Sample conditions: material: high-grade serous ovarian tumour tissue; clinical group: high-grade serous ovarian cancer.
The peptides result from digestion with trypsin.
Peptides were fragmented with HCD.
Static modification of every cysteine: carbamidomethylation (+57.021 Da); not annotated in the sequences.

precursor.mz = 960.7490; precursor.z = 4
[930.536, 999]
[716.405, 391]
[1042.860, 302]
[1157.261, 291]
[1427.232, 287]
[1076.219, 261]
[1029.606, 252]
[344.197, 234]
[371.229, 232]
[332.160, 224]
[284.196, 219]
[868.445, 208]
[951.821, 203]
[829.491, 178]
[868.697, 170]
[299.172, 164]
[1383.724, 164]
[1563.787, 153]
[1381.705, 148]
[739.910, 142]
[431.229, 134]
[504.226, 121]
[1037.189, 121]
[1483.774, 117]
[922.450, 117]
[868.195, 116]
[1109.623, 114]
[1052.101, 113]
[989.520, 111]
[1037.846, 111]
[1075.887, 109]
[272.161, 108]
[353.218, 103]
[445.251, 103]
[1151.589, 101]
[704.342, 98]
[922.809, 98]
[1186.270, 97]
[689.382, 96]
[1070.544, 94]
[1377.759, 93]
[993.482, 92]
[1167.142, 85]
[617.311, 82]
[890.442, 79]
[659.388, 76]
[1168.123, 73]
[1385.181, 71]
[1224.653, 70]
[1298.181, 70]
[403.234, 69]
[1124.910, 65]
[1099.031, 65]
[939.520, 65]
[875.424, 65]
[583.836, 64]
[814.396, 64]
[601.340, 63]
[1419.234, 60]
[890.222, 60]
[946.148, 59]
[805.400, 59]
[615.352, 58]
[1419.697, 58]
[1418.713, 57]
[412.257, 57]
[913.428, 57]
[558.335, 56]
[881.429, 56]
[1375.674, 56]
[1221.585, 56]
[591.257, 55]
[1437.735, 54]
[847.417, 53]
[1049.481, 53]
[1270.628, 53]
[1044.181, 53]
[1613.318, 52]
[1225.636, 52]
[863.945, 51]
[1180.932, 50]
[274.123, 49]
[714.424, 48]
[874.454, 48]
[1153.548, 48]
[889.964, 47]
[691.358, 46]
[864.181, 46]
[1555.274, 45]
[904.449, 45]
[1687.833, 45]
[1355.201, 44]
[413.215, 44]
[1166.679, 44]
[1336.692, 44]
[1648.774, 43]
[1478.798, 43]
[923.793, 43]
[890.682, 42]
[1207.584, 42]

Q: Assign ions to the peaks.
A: 445.251 is y4, 558.335 is y5, 659.388 is y6, 716.405 is y7, 829.491 is y8, 930.536 is y9, 1029.606 is y10, 1166.679 is y11, 583.836 is y11++, 1377.759 is y13, 689.382 is y13++, 1478.798 is y14, 739.910 is y14++, 1052.101 is y19++, 1109.623 is y20++, 1167.142 is y21++, 1224.653 is y22++, 1298.181 is y23++, 1355.201 is y24++, 1383.724 is y25++, 922.809 is y25+++, 1427.232 is y26++, 951.821 is y26+++, 1483.774 is y27++, 989.520 is y27+++, 1563.787 is y28++, 1042.860 is y28+++, 1613.318 is y29++, 1075.887 is y29+++, 1124.910 is y30+++, 1157.261 is y31+++, 1186.270 is y32+++, 284.196 is b3, 371.229 is b4, 615.352 is b6, 714.424 is b7, 874.454 is b8, 1151.589 is b32+++, 1418.713 is y26-NH3++, 1555.274 is y28-NH3++, 353.218 is b4-H2O, 1375.674 is b13-NH3, 272.161 is int(AIS), 274.123 is int(CL), 332.160 is int(SPF), 344.197 is int(PFV), 431.229 is int(SPFV), 504.226 is int(PFVC), 617.311 is int(PFVCL), 704.342 is int(PFVCLS), 1076.219 is y29+++ iso1

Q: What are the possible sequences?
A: VAISPFVCLSGNFDDDLLRLETPNHVTLGTIGVNR
P(correct): 99%

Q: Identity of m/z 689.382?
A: m/z 689.382 = y13++; the last 13 residues (PNHVTLGTIGVNR), charge 2+.

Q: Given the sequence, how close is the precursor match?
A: The calculated value is m/z 960.7492, and the resulting error is -0.2 ppm.